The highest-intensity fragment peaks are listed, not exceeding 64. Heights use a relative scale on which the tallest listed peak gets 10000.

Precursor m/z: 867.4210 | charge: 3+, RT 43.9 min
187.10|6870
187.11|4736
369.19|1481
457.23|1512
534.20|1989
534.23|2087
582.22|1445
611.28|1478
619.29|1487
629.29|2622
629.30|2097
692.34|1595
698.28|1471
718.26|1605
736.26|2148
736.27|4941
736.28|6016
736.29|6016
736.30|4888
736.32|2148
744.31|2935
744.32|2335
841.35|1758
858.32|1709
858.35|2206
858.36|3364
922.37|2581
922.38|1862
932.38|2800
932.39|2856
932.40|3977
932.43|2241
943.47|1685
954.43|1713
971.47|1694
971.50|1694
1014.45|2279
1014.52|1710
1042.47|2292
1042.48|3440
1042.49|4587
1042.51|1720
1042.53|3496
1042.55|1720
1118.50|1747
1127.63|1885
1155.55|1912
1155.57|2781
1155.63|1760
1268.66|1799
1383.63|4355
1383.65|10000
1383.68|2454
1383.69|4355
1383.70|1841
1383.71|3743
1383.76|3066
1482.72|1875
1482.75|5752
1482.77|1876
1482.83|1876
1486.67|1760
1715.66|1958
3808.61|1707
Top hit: DIREDDNIAIIDVPVPSFSDSDPA, highly likely
Elemental formula: C112H174N28O43 | Calculated mass: 2599.2290 Da | Error: +4.7 ppm | Share of listed intensity explained: 19% | Bonds covered: 9 of 23 | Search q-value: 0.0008 | From protein: Integral membrane protein 2A (ITM2A, O43736) | Species: Homo sapiens | Order not fixed by the main ion series: D1-D5, I8-A9, P14-V15, P16-A24
Matched peaks: 611.28 [b5-H2O+], 629.29 [b5+], 692.34 [b12++], 744.32 [b6+], 858.36 [b7+], 922.38 [y9+], 954.43 [b8-NH3+], 1042.48 [b9+], 1118.50 [y11+], 1155.57 [b10+], 1268.66 [b11+], 1383.68 [b12+], 1482.75 [b13+]

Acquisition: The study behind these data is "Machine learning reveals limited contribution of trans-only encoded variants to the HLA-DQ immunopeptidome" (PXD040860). The sample under study is from Homo sapiens. Experimental condition: run type: fraction series; strain: IHW09063; material: HLA-homozygous B lymphoblastoid cells; medium: RPMI with 15% fetal bovine serum and sodium pyruvate; extract: HLA-DQ-bound peptides (SPVL3 antibody affinity eluate); fraction: RP-HPLC fraction 25. The workflow contained no protease digestion step. Measurements were performed with TripleTOF 5600 as the instrument.